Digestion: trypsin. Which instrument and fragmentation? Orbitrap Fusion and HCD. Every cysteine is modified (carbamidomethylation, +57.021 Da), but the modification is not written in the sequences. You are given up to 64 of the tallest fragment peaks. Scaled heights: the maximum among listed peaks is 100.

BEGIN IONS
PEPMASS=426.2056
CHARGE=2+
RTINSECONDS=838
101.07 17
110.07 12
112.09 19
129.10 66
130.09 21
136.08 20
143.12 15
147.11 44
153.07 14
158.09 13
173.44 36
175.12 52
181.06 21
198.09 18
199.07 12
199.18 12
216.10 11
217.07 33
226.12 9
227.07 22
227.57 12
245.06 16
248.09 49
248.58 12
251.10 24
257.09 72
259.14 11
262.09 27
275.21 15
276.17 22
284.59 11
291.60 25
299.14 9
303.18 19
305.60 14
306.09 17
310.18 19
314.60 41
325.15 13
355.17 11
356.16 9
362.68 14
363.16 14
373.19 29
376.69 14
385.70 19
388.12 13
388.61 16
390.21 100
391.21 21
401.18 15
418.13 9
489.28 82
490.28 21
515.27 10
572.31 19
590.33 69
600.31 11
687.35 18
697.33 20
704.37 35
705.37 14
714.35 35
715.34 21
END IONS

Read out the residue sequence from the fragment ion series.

The neutral mass of the precursor (m/z 426.2056, 2+) is 850.397 Da.

y series read C-terminus first; origin at water plus a proton (19.018):
y1 175.12: +156.10 = R
y2 276.17: +101.05 = T
y3 390.21: +114.04 = N
y4 489.28: +99.07 = V
y5 590.33: +101.05 = T
y6 704.37: +114.04 = N
From the last y ion up to MH+: 147.03 = M(+15.99)

Sequence matched: M(+15.99)NTVNTR (theoretical mass 850.397 Da).

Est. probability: 0.99
Annotation:
175.12,y1
276.17,y2
390.21,y3
489.28,y4
590.33,y5
704.37,y6
262.09,b2
158.09,y1-NH3
259.14,y2-NH3
373.19,y3-NH3
572.31,y5-H2O
687.35,y6-NH3
198.09,b2-CH4SO
245.06,b2-NH3
112.09,imm R-NH3